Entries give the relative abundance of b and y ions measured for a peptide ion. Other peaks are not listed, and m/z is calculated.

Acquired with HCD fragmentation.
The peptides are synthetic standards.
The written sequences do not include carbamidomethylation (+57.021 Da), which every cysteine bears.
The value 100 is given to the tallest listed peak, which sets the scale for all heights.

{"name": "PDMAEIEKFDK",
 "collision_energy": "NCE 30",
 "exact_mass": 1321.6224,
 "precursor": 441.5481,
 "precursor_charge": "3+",
 "msms": [[147.113, 60.0, "y1"], [213.087, 94.0, "b2"], [262.140, 44.0, "y2"], [269.155, 7.0, "y4 2+"], [344.127, 51.0, "b3"], [390.219, 20.0, "y6 2+"], [409.208, 81.0, "y3"], [415.165, 58.0, "b4"], [454.740, 18.0, "y7 2+"], [490.258, 62.0, "y8 2+"], [537.303, 63.0, "y4"], [544.207, 86.0, "b5"], [555.779, 45.0, "y9 2+"], [588.766, 9.0, "b10 2+"], [613.292, 92.0, "y10 2+"], [657.291, 10.0, "b6"], [666.346, 100.0, "y5"], [779.430, 74.0, "y6"], [908.472, 63.0, "y7"], [979.509, 87.0, "y8"]]}

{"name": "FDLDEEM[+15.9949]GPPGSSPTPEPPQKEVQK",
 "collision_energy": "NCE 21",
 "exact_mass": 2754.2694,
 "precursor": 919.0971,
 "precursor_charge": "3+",
 "msms": [[147.113, 4.0, "y1"], [263.103, 18.0, "b2"], [275.171, 4.0, "y2"], [374.240, 2.0, "y3"], [376.187, 9.0, "b3"], [477.274, 43.0, "y8 2+"], [491.214, 15.0, "b4"], [590.322, 32.0, "y10 2+"], [620.256, 10.0, "b5"], [689.372, 22.0, "y12 2+"], [732.888, 19.0, "y13 2+"], [749.299, 13.0, "b6"], [776.404, 6.0, "y14 2+"], [804.915, 7.0, "y15 2+"], [853.441, 14.0, "y16 2+"], [896.334, 24.0, "b7"], [901.968, 78.0, "y17 2+"], [930.479, 100.0, "y18 2+"], [953.356, 20.0, "b8"], [953.541, 8.0, "y8"], [1003.996, 47.0, "y19 2+"], [1050.408, 2.0, "b9"], [1068.518, 32.0, "y20 2+"], [1133.039, 21.0, "y21 2+"], [1179.637, 3.0, "y10"], [1190.552, 29.0, "y22 2+"], [1191.526, 20.0, "b22 2+"], [1204.483, 2.0, "b11"], [1241.060, 2.0, "b23 2+"], [1247.094, 11.0, "y23 2+"], [1291.515, 4.0, "b12"], [1304.608, 5.0, "y24 2+"], [1305.089, 8.0, "b24 2+"], [1377.737, 2.0, "y12"], [1378.547, 4.0, "b13"], [1576.647, 6.0, "b15"], [1802.743, 4.0, "b17"]]}

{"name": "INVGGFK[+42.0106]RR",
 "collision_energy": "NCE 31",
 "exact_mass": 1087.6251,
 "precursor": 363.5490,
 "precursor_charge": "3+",
 "msms": [[175.119, 15.0, "y1"], [228.134, 10.0, "b2"], [324.701, 2.0, "y4 2+"], [353.211, 7.0, "y5 2+"], [381.722, 43.0, "y6 2+"], [431.256, 58.0, "y7 2+"], [488.278, 100.0, "y8 2+"], [588.314, 5.0, "b6"], [705.415, 5.0, "y5"], [762.437, 8.0, "y6"]]}